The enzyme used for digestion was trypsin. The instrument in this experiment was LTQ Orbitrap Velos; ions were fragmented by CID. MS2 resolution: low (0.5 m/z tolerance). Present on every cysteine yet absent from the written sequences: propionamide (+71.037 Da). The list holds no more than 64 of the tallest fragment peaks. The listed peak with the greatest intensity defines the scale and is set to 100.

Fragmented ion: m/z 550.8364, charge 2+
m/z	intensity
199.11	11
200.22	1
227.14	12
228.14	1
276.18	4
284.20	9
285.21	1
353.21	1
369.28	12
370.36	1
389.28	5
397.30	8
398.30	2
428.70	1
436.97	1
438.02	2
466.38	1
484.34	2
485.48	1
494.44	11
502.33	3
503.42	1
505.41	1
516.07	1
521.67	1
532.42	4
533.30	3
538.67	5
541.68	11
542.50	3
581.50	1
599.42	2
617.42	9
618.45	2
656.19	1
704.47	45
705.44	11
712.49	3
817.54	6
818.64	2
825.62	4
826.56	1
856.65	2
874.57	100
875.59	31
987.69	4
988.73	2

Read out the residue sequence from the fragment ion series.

A precursor at m/z 550.8364 with charge 2+ means a neutral mass of 1099.658 Da.

y-ion series, C-terminus onward, starting at 19.018 (water plus a proton):
y2 276.18: +257.16 = a gap that fits A + W, or E + K/Q, or R + T (order open)
y3 389.28: +113.10 = L/I
y4 502.33: +113.05 = L/I
y5 617.42: +115.09 = D
y6 704.47: +87.05 = S
y7 817.54: +113.07 = L/I
y8 874.57: +57.03 = G
y9 987.69: +113.12 = L/I
Subtracting the last y ion from MH+: 112.98 = L/I

b ladder (N-terminus first), start = proton (1.007):
b2 227.14: +226.13 = a gap that fits E + P, or L/I + L/I (order open)
b3 284.20: +57.06 = G
b4 397.30: +113.10 = L/I
b 712.49: +315.19 = a gap that fits E + W (order open)
b 825.62: +113.13 = L/I
Beyond the last b ion, up to the whole peptide (MH+, less water): 257.03 = a gap that fits A + W, or E + K/Q, or R + T (order open)

Partial sequence: LLGLSDLL{257.16}. Read L as L or I.

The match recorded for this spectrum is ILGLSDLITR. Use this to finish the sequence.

TR accounts for the 257.16 gap (calc. 257.149).
The peptide's calculated mass is 1099.660 Da.

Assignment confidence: 99%
Fragment ions: a(2) at 199.11; b(2) at 227.14; y(2) at 276.18; b(3) at 284.20; a(4) at 369.28; y(3) at 389.28; b(4) at 397.30; b(4) M+1 at 398.30; y(8)²⁺ at 438.02; y(9)²⁺ at 494.44; y(4) at 502.33; y(4) M+1 at 503.42; precursor-H2O²⁺ at 541.68; y(5) at 617.42; y(5) M+1 at 618.45; y(6) at 704.47; y(6) M+1 at 705.44; b(7) at 712.49; y(7) at 817.54; y(7) M+1 at 818.64; b(8) at 825.62; b(8) M+1 at 826.56; y(8) at 874.57; y(8) M+1 at 875.59; y(9) at 987.69; y(9) M+1 at 988.73